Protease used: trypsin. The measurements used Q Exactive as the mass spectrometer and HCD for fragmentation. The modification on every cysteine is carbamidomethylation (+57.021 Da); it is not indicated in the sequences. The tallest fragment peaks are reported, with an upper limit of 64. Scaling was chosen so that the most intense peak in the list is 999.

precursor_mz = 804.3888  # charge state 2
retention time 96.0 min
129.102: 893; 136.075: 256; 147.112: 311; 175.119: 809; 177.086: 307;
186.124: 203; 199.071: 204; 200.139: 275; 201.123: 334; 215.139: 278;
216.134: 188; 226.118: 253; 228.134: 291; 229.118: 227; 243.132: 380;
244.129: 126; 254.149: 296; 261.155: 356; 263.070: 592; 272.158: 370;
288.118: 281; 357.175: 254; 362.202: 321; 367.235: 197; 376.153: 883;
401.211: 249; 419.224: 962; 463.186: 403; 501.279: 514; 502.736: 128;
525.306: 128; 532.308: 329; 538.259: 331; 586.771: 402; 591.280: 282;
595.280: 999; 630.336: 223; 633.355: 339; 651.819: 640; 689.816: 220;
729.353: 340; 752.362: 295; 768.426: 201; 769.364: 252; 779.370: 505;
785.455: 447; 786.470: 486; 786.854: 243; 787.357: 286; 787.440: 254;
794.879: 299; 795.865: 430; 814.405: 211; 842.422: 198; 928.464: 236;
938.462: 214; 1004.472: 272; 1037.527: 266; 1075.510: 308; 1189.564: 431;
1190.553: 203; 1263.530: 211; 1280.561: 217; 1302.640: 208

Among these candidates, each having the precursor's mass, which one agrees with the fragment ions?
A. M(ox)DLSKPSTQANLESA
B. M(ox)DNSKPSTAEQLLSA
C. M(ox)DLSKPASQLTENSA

M(ox)DLSKPSTQANLESA, listed as A. Looking at matched b and y ions, we get 13 for A, 2 for B and 5 for C.

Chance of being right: 90%
Ion assignments: 177.086 is y2 +SA | 263.070 is b2 +M(ox)D | 376.153 is b3 +L | 463.186 is b4 +S | 591.280 is b5 +K | 1004.472 is b9 | 502.736 is b9 2+ | 1075.510 is b10 +A | 538.259 is b10 2+ | 1189.564 is b11 +N | 595.280 is b11 2+ | 1302.640 is b12 +L | 651.819 is b12 2+ | 288.118 is y3-H2O | 199.071 is b2-CH4SO | 586.771 is b11-NH3 2+ | 795.865 is precursor-NH3 2+ | 357.175 is internal NLE